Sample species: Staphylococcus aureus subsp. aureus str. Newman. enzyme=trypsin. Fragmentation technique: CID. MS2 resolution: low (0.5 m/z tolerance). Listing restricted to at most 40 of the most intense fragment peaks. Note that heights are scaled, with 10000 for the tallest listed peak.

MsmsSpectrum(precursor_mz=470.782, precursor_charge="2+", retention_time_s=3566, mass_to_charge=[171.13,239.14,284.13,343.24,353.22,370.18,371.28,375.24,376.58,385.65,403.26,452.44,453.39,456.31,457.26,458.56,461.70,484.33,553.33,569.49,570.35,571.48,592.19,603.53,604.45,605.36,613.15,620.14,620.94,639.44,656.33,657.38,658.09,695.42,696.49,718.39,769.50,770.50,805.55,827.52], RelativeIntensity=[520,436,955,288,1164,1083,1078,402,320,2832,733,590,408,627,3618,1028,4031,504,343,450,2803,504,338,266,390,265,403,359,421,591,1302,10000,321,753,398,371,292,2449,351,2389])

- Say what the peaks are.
  171.13 is b_2, 284.13 is b_3, 343.24 is a_4, 353.22 is b_4-18 or y_4-17, 370.18 is y_4, 371.28 is b_4, 385.65 is y_8^2, 456.31 is a_5, 457.26 is y_5, 461.70 is precursor-18^2, 484.33 is b_5, 570.35 is y_6, 639.44 is y_7-18, 657.38 is y_7, 770.50 is y_8, 827.52 is y_9

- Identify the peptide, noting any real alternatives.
  LGISLSGTGK(+8.01)
Match probability: 99%

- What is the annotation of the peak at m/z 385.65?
  The annotation at m/z 385.65 is y_8^2, which stands for the last 8 residues (ISLSGTGK), charge 2+.

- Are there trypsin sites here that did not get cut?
  The peptide contains none.